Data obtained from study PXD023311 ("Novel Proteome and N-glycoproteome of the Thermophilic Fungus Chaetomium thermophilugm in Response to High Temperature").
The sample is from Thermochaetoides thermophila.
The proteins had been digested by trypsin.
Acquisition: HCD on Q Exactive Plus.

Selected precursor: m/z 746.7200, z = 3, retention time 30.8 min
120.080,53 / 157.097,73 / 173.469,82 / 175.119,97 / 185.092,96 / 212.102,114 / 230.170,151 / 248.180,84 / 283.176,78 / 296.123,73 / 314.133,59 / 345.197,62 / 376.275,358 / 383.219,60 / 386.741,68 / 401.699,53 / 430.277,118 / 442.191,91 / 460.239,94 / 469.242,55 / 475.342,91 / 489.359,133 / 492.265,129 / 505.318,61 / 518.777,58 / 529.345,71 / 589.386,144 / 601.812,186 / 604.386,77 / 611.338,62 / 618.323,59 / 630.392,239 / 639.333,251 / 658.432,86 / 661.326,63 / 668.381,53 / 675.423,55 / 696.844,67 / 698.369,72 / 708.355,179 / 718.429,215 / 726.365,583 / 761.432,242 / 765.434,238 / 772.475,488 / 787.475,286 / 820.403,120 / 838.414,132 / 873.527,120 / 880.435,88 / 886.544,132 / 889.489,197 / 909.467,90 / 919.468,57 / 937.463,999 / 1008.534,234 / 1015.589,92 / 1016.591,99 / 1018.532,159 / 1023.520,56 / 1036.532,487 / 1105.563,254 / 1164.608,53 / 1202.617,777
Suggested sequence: [+229.1629]-DFFSPGGVPSEQMTVAALR
Assignment confidence: confident, 99%
Other possibilities: n/a
Formula: C97[13C]4H157N24[15N]O30S
Calculated monoisotopic mass: 2237.1353 Da
Matched intensity: 61%
Bond coverage: 15 of 18
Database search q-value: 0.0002
Order not shown by the fragments: P5-G6, A16-L18
Labelled peaks: imm F 120.080, internal GV 157.097, y1 175.119, internal SP 185.092, internal PGG 212.102, whole tag 230.170, internal PSE-18 296.123, internal PSE 314.133, b1 345.197, y4 430.277, internal PSEQ 442.191, b2 492.265, y5 529.345, y11^2 601.812, a3 611.338, y6 630.392, b3 639.333, a4 698.369, b4-18 708.355, b4 726.365, y7 761.432, b6 880.435, y8 889.489, a7 909.467, b7 937.463, a8 1008.534, y9 1018.532, b8 1036.532, y10 1105.563, y11 1202.617
Probably mixed in: [+229.1629]-TITLEVESSDTIENVK[+229.1629], charge 3, m/z 746.08; its peaks: y1 376.275, y2 475.342, y3 589.386, b4 658.432, y4 718.429, b5 787.475, b6 886.544, b7 1015.589